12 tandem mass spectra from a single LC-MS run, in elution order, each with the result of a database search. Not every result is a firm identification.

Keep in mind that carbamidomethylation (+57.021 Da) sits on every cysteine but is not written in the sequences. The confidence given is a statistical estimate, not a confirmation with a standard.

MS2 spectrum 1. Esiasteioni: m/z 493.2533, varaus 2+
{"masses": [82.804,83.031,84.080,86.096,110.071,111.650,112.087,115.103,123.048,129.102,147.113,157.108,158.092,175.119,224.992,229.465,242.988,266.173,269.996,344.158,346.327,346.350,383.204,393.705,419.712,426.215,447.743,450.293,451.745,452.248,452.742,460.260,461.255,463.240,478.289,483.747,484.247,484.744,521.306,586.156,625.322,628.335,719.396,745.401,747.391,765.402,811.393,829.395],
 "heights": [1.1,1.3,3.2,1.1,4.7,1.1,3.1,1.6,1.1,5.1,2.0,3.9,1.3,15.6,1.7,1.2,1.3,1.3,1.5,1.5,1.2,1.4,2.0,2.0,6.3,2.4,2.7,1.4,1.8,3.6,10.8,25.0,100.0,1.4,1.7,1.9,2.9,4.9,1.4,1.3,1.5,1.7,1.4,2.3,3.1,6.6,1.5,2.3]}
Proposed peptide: unassigned

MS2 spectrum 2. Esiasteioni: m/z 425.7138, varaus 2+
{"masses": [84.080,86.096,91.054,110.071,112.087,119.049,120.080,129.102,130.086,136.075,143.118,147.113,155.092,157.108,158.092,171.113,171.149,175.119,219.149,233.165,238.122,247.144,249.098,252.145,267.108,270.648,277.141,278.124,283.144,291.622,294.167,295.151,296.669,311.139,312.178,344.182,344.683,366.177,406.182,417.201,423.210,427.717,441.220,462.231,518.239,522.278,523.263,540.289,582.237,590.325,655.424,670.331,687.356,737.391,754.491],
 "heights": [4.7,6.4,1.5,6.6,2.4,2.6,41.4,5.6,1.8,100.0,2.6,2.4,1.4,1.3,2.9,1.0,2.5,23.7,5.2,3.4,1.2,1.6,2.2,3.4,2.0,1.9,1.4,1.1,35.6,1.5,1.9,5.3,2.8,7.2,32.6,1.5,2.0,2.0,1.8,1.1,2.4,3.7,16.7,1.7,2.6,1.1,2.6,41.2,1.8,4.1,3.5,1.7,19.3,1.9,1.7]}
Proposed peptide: none found

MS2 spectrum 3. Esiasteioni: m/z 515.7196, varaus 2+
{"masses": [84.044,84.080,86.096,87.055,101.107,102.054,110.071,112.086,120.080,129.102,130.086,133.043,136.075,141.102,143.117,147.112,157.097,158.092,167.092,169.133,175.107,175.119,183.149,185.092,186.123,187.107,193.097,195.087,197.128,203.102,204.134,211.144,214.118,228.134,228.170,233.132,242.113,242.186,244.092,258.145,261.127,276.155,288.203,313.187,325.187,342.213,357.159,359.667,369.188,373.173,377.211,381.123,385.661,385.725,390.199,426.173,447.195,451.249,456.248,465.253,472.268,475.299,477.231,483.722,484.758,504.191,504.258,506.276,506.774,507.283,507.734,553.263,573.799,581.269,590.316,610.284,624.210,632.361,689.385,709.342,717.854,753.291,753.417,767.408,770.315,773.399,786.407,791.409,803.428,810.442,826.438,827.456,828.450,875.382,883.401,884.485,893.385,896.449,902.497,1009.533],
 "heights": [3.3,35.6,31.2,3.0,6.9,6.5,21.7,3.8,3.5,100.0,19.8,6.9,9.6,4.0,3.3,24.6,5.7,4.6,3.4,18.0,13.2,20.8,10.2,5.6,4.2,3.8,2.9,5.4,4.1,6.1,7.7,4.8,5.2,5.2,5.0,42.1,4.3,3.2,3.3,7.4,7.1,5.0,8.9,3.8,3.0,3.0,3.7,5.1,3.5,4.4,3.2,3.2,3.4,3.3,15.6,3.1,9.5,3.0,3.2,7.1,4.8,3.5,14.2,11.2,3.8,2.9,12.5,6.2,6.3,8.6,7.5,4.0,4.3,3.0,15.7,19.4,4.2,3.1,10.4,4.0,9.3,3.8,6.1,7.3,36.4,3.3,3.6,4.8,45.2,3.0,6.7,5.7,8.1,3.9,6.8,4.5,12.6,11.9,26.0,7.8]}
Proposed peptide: no peptide assigned
Seems to contain ions of: KVNVLSGGEK/2 at m/z 515.80, with y1 at 147.112 | b2 at 228.170 | y2 at 276.155 | b3 at 342.213 | y4 at 390.199 | y5 at 477.231 | y6 at 590.316 | y7 at 689.385 | y8 at 803.428 | b9 at 884.485 | y9 at 902.497

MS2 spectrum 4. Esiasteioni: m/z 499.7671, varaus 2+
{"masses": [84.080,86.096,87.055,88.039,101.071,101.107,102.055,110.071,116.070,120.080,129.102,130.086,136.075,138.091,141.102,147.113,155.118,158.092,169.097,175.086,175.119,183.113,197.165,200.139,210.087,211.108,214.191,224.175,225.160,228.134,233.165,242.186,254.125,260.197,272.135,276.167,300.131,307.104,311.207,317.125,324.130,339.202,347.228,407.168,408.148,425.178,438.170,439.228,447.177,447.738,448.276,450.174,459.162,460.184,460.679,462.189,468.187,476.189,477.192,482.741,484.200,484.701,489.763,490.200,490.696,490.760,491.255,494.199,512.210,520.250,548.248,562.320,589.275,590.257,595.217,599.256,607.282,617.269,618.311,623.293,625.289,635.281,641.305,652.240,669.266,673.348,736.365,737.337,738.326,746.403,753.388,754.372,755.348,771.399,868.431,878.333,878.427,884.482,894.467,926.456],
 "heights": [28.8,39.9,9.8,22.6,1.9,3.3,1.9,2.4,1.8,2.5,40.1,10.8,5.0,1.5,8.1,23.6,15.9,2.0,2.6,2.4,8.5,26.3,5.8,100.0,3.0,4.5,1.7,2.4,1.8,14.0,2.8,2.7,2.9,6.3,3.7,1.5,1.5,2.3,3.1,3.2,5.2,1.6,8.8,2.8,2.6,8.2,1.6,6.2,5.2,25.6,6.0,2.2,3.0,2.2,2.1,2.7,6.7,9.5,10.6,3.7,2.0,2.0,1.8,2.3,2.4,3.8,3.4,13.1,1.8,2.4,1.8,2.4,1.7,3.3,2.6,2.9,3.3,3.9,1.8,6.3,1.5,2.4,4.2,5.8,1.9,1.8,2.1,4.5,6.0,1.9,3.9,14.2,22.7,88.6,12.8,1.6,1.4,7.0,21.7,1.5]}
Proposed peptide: unidentified

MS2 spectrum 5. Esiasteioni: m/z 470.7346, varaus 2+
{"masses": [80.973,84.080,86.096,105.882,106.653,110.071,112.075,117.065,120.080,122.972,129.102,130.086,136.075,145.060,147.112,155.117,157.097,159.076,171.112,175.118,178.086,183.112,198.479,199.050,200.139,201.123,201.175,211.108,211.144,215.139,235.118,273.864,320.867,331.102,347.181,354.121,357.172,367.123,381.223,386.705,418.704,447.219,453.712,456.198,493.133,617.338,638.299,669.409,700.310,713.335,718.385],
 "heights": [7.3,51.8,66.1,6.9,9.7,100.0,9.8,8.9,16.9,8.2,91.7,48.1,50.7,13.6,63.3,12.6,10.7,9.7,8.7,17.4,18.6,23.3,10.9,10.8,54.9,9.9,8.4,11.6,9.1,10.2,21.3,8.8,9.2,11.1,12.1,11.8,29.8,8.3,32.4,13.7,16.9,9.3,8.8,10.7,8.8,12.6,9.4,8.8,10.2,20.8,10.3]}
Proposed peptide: not identified

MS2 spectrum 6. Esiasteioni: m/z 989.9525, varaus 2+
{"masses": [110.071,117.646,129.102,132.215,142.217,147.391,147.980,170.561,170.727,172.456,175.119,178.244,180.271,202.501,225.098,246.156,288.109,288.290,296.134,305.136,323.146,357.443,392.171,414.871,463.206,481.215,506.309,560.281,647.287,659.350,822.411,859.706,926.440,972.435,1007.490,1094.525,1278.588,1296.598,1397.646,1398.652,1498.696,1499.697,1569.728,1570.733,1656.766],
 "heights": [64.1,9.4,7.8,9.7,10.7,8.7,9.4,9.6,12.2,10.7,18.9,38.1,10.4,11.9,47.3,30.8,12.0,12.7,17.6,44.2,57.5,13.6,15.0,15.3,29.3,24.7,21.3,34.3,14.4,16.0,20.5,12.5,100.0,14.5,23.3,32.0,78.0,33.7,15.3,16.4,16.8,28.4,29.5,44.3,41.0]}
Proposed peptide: KTYDNQFESRETM[+15.9949]SAR (0.55)
Marked peaks: y1 at 175.119 | y2 at 246.156 | y4-NH3 at 463.206 | b11 at 1398.652 | b12 at 1499.697

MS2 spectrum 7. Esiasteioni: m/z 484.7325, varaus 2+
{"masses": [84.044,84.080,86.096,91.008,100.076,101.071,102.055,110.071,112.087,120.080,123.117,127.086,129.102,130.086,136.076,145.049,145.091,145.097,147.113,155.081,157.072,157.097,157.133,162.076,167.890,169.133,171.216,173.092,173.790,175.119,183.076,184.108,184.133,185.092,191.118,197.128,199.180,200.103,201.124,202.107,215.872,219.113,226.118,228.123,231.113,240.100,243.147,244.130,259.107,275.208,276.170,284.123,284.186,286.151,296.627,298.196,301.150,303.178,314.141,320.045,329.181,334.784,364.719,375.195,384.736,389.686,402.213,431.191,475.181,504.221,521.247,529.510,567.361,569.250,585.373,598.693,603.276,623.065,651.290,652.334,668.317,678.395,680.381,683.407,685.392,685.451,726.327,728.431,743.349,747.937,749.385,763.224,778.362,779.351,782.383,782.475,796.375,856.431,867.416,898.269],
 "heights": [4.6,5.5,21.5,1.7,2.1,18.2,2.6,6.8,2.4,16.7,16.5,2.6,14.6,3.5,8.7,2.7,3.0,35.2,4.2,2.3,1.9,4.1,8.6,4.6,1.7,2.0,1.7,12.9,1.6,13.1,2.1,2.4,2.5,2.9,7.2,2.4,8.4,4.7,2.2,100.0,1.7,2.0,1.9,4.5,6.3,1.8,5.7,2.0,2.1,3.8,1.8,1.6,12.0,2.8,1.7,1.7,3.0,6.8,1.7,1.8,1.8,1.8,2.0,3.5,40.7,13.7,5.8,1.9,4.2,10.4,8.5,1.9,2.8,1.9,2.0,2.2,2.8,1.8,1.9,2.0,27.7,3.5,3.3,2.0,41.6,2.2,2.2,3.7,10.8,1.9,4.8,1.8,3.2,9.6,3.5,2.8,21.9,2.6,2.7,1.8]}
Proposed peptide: TAAFAMSNR (0.25)
Marked peaks: imm. R-NH3 at 112.087 | imm. F at 120.080 | a2 at 145.097 | b2-H2O at 155.081 | b2 at 173.092 | y1 at 175.119 | b3-H2O at 226.118 | b3 at 244.130 | y7-H2O++ at 389.686 | y7-H2O at 778.362 | y7-NH3 at 779.351 | y7 at 796.375 | y8 at 867.416

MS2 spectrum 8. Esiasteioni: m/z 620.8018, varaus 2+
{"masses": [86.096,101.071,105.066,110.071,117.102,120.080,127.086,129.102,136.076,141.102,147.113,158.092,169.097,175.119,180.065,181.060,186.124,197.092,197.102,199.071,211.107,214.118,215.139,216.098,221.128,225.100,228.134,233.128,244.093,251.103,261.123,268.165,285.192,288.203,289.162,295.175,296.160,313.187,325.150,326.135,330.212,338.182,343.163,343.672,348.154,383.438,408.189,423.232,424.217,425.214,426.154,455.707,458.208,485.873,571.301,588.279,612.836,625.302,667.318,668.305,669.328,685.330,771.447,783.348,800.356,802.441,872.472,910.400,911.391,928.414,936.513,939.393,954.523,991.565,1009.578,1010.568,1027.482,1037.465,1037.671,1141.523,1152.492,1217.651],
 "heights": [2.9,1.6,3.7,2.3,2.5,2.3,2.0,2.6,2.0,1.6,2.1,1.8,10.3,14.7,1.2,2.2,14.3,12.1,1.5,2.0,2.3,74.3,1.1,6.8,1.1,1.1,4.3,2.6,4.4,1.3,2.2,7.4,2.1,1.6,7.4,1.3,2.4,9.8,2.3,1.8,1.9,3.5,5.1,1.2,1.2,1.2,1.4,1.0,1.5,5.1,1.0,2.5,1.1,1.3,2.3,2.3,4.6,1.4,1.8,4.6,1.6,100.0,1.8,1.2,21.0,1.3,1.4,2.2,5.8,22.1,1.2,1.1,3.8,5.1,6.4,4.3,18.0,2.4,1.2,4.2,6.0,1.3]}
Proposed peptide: unassigned

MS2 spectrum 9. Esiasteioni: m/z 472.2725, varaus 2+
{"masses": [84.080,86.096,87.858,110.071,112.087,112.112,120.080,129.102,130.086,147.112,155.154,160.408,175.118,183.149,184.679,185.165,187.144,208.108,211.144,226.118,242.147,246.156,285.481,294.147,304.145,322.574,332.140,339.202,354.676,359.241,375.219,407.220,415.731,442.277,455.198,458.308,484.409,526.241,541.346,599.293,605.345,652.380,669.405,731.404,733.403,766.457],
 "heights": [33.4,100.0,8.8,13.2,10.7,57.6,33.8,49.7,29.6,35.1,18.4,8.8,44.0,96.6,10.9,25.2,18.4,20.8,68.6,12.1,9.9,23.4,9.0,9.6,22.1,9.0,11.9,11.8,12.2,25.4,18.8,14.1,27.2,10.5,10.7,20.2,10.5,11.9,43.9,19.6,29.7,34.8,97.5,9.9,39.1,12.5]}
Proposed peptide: no peptide assigned

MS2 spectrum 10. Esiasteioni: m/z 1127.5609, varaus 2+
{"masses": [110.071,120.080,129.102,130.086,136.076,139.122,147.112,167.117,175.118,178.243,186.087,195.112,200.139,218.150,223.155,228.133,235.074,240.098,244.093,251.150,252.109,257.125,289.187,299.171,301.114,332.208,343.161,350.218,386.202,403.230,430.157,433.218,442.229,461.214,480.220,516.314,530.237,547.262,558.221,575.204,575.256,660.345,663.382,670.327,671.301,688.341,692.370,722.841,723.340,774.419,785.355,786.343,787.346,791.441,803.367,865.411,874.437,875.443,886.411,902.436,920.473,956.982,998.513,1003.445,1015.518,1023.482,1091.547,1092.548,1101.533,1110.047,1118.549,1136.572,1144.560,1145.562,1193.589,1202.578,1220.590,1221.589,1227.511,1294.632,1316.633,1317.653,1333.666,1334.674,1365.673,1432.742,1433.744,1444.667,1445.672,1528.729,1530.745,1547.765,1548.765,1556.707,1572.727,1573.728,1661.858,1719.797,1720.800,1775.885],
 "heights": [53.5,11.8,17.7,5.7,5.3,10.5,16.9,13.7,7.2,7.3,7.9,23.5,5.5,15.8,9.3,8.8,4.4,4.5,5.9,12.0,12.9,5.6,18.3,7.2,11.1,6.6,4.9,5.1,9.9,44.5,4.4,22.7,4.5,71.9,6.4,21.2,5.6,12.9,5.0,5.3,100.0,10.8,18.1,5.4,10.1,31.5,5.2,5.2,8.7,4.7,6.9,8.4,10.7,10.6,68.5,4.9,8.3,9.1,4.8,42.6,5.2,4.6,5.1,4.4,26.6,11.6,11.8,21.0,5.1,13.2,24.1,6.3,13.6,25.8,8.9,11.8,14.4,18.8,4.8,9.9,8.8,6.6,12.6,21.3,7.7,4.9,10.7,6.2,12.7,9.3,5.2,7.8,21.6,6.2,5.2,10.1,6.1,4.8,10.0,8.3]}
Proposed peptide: no reliable match

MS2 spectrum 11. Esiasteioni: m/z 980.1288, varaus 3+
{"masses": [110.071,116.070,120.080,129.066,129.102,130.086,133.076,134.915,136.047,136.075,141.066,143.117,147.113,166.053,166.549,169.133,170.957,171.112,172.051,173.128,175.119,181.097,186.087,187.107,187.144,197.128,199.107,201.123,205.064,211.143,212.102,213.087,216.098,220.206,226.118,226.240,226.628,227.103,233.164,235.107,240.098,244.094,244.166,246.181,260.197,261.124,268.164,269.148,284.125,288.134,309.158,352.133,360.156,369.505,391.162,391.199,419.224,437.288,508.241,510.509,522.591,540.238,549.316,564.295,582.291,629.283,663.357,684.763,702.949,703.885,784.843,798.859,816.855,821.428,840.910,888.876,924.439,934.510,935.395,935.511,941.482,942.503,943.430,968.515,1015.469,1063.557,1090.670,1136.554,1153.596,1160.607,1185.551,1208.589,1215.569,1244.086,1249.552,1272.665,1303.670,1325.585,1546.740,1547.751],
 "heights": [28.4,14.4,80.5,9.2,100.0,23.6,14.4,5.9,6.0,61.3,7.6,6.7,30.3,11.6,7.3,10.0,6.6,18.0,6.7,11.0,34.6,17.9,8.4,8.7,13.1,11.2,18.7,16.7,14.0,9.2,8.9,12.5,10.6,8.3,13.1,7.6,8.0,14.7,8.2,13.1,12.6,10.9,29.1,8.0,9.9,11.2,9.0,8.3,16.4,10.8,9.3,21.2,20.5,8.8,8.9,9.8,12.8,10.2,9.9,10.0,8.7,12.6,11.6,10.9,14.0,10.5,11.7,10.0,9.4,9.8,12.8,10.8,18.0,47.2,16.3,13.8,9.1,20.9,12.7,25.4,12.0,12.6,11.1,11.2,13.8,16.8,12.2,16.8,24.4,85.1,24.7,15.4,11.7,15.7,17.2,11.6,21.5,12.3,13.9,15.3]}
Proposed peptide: unidentified

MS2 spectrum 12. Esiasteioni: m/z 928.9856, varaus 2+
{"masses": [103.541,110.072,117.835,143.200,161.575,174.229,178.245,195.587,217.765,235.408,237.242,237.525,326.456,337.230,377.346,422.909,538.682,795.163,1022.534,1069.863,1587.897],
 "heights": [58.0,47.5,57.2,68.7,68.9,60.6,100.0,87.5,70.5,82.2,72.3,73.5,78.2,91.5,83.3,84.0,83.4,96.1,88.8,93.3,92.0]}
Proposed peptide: no reliable match

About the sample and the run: Sample source (organism): Prevotella intermedia ATCC 25611 = DSM 20706. The study characterises C-terminal glycosylation and signal cleavage of type IX secretion system cargo proteins in Prevotella intermedia, which carry short or long C-terminal signal domains. Membrane and outer membrane vesicle fractions were partially deglycosylated, separated by SDS-PAGE into gel segments and analysed by LC-MS/MS; culture fluid proteins below 10 kDa were analysed to locate cleavage sites. The peptides come from proteins digested with trypsin. MS used: Orbitrap Fusion Lumos.